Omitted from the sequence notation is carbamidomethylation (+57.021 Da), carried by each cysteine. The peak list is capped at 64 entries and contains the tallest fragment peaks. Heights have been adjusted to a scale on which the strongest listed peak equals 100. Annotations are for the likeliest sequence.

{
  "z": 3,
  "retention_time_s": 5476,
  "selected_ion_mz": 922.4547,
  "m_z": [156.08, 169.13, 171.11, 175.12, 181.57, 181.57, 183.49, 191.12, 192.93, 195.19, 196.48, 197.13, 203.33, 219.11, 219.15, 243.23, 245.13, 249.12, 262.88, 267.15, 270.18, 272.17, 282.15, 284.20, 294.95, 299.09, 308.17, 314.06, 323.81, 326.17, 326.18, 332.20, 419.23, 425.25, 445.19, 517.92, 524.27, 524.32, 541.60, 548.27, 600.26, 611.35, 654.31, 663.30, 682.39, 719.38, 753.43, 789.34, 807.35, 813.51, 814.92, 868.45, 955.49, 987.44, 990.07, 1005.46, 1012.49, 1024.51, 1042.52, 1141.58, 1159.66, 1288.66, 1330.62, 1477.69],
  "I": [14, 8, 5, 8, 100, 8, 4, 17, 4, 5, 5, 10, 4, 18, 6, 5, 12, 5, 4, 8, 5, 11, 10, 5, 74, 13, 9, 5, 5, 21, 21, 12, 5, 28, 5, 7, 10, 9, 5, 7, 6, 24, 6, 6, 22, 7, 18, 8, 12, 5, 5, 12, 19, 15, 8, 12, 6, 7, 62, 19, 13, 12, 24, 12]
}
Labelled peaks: y1 +H at 156.08; y2 +K[Acetyl] at 326.18; y3 +V at 425.25; y4 +V at 524.32; y5 +S at 611.35; y6 +A at 682.39; y7 +A at 753.43; y8 +D at 868.45; y9 +S at 955.49; y10 +S at 1042.52; y11 +V at 1141.58; y12 +F at 1288.66; b2 +AF at 219.11; b3 +L at 332.20; b4 +S at 419.23; b5 +E at 548.27; b6 +D at 663.30; b8 +GS at 807.35; b10 +PT at 1005.46; b13 +PVE at 1330.62; b14 +F at 1477.69; y2-18 at 308.17; y10-18 at 1024.51; b8-18 at 789.34; b10-18 at 987.44; a2 at 191.12; int. PV-28 at 169.13; int. PV at 197.13; int. VK[Acetyl] at 270.18; int. PVE at 326.17; int. LSED at 445.19; int. PTPVE at 524.27; int. PVEFFV at 719.38
What it could be: {"AFLSEDGSPTPVEFFVSSDAASVVK[Acetyl]H": 0.99}
Molecular formula: C125H185N29O42; Intensity explained: 57%; Backbone bonds with an ion: 20 of 25; Protein's organism: Saccharomyces cerevisiae; Neutral mass: 2764.342 Da; Residues the ladder does not order: A1-F2, G7-S8, P9-T10, P11-E13

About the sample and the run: Taxonomy: Saccharomyces cerevisiae. Sample details: material: cells; medium: medium lacking leucine and uracil. Digestion of the proteins employed trypsin. MS/MS on Orbitrap Eclipse, fragmentation by HCD.